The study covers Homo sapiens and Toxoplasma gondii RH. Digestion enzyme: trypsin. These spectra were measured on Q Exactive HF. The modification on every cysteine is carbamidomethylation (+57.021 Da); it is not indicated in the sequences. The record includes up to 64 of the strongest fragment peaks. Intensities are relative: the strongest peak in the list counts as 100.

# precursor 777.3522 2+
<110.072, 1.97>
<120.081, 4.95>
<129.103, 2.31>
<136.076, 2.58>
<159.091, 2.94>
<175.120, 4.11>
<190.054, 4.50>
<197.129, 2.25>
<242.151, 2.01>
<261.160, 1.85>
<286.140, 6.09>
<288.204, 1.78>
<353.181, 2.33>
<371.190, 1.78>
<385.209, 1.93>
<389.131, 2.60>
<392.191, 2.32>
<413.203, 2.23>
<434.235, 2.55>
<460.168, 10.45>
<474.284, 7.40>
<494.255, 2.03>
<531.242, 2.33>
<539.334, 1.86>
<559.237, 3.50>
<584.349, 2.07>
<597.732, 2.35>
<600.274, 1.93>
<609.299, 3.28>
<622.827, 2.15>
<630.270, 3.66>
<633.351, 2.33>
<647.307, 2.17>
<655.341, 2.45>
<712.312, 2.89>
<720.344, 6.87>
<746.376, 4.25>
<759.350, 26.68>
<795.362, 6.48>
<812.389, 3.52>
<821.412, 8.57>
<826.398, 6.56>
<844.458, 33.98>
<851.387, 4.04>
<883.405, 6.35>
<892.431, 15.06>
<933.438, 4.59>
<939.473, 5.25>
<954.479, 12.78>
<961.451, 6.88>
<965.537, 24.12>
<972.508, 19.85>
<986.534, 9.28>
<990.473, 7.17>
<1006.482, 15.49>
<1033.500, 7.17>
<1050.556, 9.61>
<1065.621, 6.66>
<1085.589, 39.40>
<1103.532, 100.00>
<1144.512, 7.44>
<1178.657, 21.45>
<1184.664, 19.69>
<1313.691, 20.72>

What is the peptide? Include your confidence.
[Acetyl]-M[Oxidation]FNPNATMDWIR
Match confidence: 99%

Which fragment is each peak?
175.120 is y1, 288.204 is y2, 474.284 is y3, 892.431 is y7, 1006.482 is y8, 1103.532 is y9, 190.054 is b1, 120.081 is F immonium, 159.091 is W immonium

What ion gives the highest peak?
m/z 1103.532: y9, the last 9 residues (PNATMDWIR), charge 1+.